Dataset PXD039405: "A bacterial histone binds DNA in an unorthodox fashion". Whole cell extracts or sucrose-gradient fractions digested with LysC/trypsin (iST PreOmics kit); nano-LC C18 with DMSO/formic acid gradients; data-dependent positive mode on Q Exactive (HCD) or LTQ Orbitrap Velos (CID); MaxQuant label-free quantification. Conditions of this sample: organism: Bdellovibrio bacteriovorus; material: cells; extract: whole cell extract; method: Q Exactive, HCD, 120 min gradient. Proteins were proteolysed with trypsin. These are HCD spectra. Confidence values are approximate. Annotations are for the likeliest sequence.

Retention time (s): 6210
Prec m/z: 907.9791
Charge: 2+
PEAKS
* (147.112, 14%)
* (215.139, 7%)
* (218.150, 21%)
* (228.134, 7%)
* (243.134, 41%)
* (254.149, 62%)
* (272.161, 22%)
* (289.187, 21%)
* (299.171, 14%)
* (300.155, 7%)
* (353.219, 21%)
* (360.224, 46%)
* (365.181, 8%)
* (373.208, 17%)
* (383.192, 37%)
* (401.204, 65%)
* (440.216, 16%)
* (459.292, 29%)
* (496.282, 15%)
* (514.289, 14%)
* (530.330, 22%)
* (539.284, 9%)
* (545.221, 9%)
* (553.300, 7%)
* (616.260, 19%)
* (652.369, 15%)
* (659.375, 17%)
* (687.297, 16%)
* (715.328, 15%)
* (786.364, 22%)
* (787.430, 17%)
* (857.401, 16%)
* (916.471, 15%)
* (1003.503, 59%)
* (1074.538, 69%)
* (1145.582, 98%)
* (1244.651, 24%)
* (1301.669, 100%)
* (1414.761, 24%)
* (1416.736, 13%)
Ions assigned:
147.112: y(1)+
218.150: y(2)+
289.187: y(3)+
360.224: y(4)+
459.292: y(5)+
530.330: y(6)+
659.375: y(7)+
787.430: y(8)+
916.471: y(9)+
1003.503: y(10)+
1074.538: y(11)+
1145.582: y(12)+
1244.651: y(13)+
1301.669: y(14)+
1414.761: y(15)+
272.161: b(3)+
401.204: b(4)+
514.289: b(5)+
254.149: b(3)-H2O+
383.192: b(4)-H2O+
496.282: b(5)-H2O+
553.300: b(6)-H2O+
652.369: b(7)-H2O+
373.208: a(4)+
215.139: int(TI)
228.134: int(GVA)
243.134: int(IE)
299.171: int(GVAA)
300.155: int(EIG)
Best match: GTIEIGVAASEQEAVAAAK
How sure: 0.50
Lower-ranked matches: GTIELGVAASEQEAVAAAK (0.50)
Precursor neutral mass: 1813.944 Da